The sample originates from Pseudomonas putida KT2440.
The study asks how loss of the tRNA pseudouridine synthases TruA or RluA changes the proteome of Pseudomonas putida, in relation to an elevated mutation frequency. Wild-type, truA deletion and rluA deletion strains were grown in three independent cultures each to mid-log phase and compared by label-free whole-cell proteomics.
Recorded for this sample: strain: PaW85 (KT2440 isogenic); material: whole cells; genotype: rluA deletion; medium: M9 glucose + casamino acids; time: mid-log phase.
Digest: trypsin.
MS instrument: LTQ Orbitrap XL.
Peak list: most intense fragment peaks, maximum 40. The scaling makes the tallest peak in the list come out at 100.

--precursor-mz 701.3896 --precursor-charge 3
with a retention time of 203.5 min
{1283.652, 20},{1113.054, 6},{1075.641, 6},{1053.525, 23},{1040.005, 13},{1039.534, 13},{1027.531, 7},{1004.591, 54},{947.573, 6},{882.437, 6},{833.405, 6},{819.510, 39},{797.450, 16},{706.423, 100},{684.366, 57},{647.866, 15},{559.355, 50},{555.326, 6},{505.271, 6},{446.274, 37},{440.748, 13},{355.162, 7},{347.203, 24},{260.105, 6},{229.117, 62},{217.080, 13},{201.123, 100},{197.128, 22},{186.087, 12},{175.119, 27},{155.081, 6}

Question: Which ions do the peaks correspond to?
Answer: 175.119 = y1, 186.087 = internal-GQ, 201.123 = internal-VT, 347.203 = y3, 440.748 = b8-H2O^2+, 446.274 = y4, 505.271 = b9-H2O^2+, 555.326 = b5, 559.355 = y5, 684.366 = b6, 706.423 = y6, 797.450 = b7, 819.510 = y7, 947.573 = y8, 1004.591 = y9, 1027.531 = b9, 1075.641 = y10, 1283.652 = b12

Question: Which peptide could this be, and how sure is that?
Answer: SRTPIELTEAGQLFLVTAR [0.99]

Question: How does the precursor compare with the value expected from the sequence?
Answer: Against the calculated m/z of 701.3917, the error is -2.9 ppm.

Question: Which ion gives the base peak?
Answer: The signal at m/z 706.423 is annotated y6: the last 6 residues (FLVTAR), charge 1+.

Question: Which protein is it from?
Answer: LysR family transcriptional regulator (PP_5337, Q88C46), residues 53 to 71.